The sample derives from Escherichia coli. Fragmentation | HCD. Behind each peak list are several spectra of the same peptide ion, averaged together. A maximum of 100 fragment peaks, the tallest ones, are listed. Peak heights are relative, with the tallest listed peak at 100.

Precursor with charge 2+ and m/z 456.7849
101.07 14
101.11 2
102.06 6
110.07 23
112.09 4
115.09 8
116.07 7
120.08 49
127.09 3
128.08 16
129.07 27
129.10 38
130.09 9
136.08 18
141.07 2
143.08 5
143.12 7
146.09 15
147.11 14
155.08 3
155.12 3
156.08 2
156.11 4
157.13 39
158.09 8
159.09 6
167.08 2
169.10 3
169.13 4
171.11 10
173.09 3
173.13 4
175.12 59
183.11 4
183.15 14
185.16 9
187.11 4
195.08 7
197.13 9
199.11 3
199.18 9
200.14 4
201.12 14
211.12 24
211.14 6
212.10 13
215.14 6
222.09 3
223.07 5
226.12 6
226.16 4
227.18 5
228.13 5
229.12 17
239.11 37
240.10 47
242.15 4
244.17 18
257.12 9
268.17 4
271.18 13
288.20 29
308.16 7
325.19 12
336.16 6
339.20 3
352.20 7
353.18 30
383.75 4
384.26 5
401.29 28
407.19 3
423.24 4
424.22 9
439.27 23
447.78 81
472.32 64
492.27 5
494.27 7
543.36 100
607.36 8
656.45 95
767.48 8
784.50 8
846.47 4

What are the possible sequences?
QQLAALIR
Posterior probability: 0.99

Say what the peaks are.
m/z 175.12: y1 +R
m/z 288.20: y2 +I
m/z 401.29: y3 +L
m/z 472.32: y4 +A
m/z 543.36: y5 +A
m/z 656.45: y6 +L
m/z 784.50: y7 +Q
m/z 257.12: b2 +QQ
m/z 158.09: y1-NH3
m/z 271.18: y2-NH3
m/z 384.26: y3-NH3
m/z 767.48: y7-NH3
m/z 239.11: b2-H2O
m/z 240.10: b2-NH3
m/z 352.20: b3-H2O
m/z 353.18: b3-NH3
m/z 423.24: b4-H2O
m/z 424.22: b4-NH3
m/z 494.27: b5-H2O
m/z 607.36: b6-H2O
m/z 101.07: a1
m/z 447.78: p-H2O(2+)
m/z 115.09: int. AA-CO
m/z 143.08: int. AA
m/z 199.18: int. LI-CO
m/z 227.18: int. LI
m/z 242.15: int. QL
m/z 112.09: imm. R-NH3

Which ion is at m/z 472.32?
m/z 472.32 represents y4, namely the last 4 residues (ALIR), charge 1+.